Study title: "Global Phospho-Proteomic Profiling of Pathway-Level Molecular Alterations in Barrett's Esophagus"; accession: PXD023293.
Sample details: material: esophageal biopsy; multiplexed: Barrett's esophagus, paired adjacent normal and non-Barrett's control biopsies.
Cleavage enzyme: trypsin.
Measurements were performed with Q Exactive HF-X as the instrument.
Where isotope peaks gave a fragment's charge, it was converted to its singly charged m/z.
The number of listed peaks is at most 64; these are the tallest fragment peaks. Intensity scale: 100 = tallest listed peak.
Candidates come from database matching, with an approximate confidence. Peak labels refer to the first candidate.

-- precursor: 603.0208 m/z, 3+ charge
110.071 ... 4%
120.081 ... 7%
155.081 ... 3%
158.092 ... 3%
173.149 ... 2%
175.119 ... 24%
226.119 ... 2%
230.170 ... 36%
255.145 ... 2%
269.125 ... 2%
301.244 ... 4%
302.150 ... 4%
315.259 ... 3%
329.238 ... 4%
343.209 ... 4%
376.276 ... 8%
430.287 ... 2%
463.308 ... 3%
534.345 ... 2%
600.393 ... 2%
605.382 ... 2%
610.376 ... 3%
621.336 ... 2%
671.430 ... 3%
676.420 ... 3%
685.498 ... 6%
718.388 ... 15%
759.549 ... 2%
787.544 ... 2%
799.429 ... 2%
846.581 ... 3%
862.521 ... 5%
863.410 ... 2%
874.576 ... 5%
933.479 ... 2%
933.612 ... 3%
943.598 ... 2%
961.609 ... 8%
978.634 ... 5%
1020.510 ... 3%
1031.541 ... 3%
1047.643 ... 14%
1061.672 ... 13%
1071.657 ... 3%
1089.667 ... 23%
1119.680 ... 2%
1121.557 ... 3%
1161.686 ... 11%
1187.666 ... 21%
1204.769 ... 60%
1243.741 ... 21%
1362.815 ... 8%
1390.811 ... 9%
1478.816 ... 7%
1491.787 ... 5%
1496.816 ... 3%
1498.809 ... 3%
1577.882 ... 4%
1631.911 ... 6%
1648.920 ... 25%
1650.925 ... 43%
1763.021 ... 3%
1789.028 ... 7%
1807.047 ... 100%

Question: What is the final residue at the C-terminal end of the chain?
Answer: Residue: arginine (R).

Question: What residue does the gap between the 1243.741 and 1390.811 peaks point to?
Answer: Peak-to-peak difference 147.070; matches phenylalanine (F), residue mass 147.068.

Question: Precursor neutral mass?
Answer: 1806.041 Da [(m/z − 1.00728) × 3].

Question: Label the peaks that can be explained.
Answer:
m/z 175.119: y1
m/z 621.336: y5
m/z 718.388: y6
m/z 933.479: y8
m/z 1020.510: y9
m/z 1121.557: y10
m/z 1478.816: y11
m/z 329.238: b1
m/z 787.544: b3
m/z 874.576: b4
m/z 961.609: b5
m/z 1089.667: b6
m/z 1243.741: b8
m/z 1390.811: b9
m/z 158.092: y1-17
m/z 943.598: b5-18
m/z 1071.657: b6-18
m/z 301.244: a1
m/z 759.549: a3
m/z 846.581: a4
m/z 933.612: a5
m/z 1061.672: a6
m/z 1362.815: a9
m/z 1807.047: prec
m/z 302.150: internal-PGF
m/z 120.081: imm F
m/z 230.170: whole tag

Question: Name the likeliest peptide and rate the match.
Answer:
- [+229.1629]-VK[+229.1629]TSSQPGFLER | confident, 99%

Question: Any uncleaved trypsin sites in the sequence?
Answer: 1: after K2.